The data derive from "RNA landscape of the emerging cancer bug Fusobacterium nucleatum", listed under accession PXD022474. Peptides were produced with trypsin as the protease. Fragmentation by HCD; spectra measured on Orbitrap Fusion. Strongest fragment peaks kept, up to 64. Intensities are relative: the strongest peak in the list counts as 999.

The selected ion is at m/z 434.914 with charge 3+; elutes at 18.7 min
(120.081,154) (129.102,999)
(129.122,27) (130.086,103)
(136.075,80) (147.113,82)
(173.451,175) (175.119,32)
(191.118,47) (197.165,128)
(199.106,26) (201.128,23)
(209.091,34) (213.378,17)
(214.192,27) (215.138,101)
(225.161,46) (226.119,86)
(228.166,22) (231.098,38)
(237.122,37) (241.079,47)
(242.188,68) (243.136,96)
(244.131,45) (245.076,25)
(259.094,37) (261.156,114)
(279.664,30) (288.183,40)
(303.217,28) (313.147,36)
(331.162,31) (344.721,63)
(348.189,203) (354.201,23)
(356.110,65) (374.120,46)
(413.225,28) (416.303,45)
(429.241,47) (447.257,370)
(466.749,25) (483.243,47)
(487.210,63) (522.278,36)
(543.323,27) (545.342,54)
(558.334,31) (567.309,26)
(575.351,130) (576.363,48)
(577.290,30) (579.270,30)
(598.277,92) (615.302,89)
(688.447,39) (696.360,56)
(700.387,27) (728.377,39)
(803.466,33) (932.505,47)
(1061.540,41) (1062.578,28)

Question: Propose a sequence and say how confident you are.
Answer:
1) KIEEDLKVSNK, 99%

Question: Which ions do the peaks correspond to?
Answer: y1-H2O at 129.102, y4 at 447.257, y3 at 348.189, y5 at 575.351, y2 at 261.156, y1-NH3 at 130.086, IE-CO internal at 215.138, IE internal at 243.136, b5-NH3 at 598.277, b5 at 615.302, y1 at 147.113, b2 at 242.188, EED-H2O internal at 356.110, y6²⁺ at 344.721, precursor-NH3³⁺ at 429.241, b4-NH3 at 483.243, y8 at 932.505, EED internal at 374.120, b2-NH3 at 225.161, y2-NH3 at 244.131, y9 at 1061.540, y5²⁺ at 288.183, y6 at 688.447, b6 at 728.377, EE-CO internal at 231.098, EE internal at 259.094, y9-H2O²⁺ at 522.278, y7 at 803.466, y5-NH3 at 558.334, y3-NH3 at 331.162, y5-NH3²⁺ at 279.664, a6 at 700.387, a2 at 214.192, ED internal at 245.076, y8²⁺ at 466.749, b3-NH3 at 354.201

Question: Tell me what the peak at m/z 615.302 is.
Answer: The ion b5 accounts for m/z 615.302: the first 5 residues (KIEED), charge 1+.

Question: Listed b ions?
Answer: b2, b5 and b6.

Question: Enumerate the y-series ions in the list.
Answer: y1, y2, y3, y4, y5, y6, y7, y8 and y9.

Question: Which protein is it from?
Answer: Polysaccharide deacetylase (HMPREF0397_0556, D5RBH1), residues 249 to 259.